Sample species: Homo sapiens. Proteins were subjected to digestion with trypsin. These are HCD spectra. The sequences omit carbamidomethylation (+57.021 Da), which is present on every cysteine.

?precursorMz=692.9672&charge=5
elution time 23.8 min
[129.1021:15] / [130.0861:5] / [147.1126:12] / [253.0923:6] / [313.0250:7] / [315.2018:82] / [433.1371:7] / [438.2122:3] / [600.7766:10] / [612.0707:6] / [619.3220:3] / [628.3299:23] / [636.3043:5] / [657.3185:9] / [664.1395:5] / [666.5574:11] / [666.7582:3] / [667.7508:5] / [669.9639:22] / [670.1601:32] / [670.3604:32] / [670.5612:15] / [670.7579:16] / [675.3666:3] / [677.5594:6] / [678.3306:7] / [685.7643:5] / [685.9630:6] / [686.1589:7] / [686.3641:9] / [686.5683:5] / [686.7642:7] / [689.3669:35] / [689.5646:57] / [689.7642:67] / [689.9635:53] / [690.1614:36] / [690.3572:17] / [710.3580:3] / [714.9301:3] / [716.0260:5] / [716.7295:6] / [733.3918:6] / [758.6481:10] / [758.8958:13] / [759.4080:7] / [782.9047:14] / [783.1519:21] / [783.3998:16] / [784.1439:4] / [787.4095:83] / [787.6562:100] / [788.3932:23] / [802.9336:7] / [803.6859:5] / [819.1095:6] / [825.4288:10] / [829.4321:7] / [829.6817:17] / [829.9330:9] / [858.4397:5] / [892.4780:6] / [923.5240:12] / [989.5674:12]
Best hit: DHKRNHSMGHISSKSSDKLNLVTKTKTDPAK
P(correct): 90%
Other possibilities: n/a
Molecular formula: C145H246N48O48S; Calculated mass: 3459.8005 Da; Error: -0.2 ppm; Protein: WD repeat-containing protein 20 (WDR20, Q8TBZ3); Protein positions: 477-507; Organism: Homo sapiens; Observed mass: 3459.800 Da; Order not fixed by the main ion series: K3-H6, G9-H10, S12-K14, S15-K18, N20-V22, K24-D28, P29-A30
Explained peaks: 147.11 -> y1 | 315.20 -> y3 | 989.57 -> y9 | 714.93 -> y13(2+) | 923.52 -> y17(2+) | 716.73 -> y20(3+) | 819.11 -> y23(3+) | 669.96 -> y30(5+) | 253.09 -> b2 | 788.39 -> b6 | 438.21 -> b7(2+) | 600.78 -> b10(2+) | 657.32 -> b11(2+) | 678.33 -> b18(3+) | 716.03 -> b19(3+) | 858.44 -> b23(3+) | 129.10 -> y1-H2O | 130.09 -> y1-NH3 | 689.37 -> prec-H2O(5+) | 689.56 -> prec-NH3(5+) | 670.16 -> y30(5+)+i | 670.36 -> y30(5+)+2i | 670.56 -> y30(5+)+3i | 689.76 -> prec-NH3(5+)+i | 689.96 -> prec-NH3(5+)+2i | 690.16 -> prec-NH3(5+)+3i